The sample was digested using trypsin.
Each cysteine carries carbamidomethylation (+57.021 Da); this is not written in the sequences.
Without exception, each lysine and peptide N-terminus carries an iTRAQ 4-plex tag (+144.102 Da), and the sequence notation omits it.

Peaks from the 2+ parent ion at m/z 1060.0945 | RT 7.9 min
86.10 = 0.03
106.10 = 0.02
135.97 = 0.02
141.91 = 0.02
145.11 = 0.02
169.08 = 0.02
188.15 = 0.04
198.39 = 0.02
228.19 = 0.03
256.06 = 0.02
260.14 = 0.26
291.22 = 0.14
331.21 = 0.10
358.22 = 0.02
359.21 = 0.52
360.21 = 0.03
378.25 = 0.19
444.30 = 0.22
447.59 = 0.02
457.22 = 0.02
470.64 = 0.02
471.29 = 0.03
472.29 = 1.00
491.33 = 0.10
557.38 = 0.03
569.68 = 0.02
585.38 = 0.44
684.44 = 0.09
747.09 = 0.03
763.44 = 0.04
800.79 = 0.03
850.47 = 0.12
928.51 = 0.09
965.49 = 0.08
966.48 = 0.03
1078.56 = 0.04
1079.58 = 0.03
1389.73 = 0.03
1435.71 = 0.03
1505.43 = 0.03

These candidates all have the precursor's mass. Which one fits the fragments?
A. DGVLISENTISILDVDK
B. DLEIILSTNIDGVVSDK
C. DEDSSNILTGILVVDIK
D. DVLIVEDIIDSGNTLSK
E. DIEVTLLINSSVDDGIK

Chosen: D (DVLIVEDIIDSGNTLSK). A count of matched b and y ions gives 2 for A, 2 for B, 2 for C, 13 for D and 3 for E.

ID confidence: confident, 99%
Fragment matches: b3 at 472.29, b2 at 359.21, b4 at 585.38, b1 at 260.14, a3 at 444.30, y2 at 378.25, y1 at 291.22, y7 at 850.47, a2 at 331.21, y3 at 491.33, b7 at 928.51, b5 at 684.44, y8 at 965.49, y6 at 763.44, a4 at 557.38, y12 at 1435.71, immonium L/I at 86.10